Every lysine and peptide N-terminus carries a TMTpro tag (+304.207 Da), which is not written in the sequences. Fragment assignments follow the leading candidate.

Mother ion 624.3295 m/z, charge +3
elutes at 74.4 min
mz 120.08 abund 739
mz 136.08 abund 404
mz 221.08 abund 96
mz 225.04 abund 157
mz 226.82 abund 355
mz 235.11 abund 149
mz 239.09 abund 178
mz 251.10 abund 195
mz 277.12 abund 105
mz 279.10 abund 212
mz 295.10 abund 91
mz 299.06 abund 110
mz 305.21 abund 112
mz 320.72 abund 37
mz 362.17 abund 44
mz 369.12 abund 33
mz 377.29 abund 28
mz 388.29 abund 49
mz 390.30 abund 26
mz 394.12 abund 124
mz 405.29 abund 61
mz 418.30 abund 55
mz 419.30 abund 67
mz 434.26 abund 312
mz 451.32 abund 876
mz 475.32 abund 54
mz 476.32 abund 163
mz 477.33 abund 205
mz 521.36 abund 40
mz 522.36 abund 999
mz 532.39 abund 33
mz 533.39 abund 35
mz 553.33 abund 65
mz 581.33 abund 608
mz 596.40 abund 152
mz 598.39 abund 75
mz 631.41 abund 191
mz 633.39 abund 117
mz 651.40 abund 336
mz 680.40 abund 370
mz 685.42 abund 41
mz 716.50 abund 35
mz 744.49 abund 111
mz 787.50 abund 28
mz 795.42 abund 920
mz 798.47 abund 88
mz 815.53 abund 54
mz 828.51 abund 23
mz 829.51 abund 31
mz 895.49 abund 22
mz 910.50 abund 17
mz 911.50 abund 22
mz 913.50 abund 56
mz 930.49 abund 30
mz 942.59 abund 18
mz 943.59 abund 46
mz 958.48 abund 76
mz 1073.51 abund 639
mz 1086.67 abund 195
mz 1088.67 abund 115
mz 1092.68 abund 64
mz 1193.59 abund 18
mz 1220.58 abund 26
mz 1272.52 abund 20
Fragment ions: y1 +K at 451.32 | y2 +A at 522.36 | y3 +E at 651.40 | y4 +F at 798.47 | y5 +D at 913.50 | b1 +E at 434.26 | b2 +F at 581.33 | b3 +V at 680.40 | b4 +D at 795.42 | b5 +Y at 958.48 | b6 +D at 1073.51 | b7 +F at 1220.58 | y3-18 at 633.39 | y5-18 at 895.49 | a2 at 553.33 | a5 at 930.49 | int(DY-28) at 251.10 | int(FE) at 277.12 | int(DY) at 279.10 | int(FVD) at 362.17 | int(DYD) at 394.12 | immonium F at 120.08 | immonium Y at 136.08 | tag ion at 305.21
Best candidate: EFVDYDFEAK
Confidence in the match: 99%
Not ruled out: none
Modified residues: only the fixed ones | Formula: C75[13C]14H129N13[15N]4O26 | Calculated monoisotopic mass: 1869.9646 Da | Precursor mass error: +1.1 ppm | Bond coverage: 9 of 9 | Protein match: Large ribosomal subunit protein bL17 (rplQ, Q6MJ37) | Location: 115-124 | Protein's organism: Bdellovibrio bacteriovorus

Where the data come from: The peptides come from proteins digested with trypsin. MS used: Orbitrap Fusion Lumos.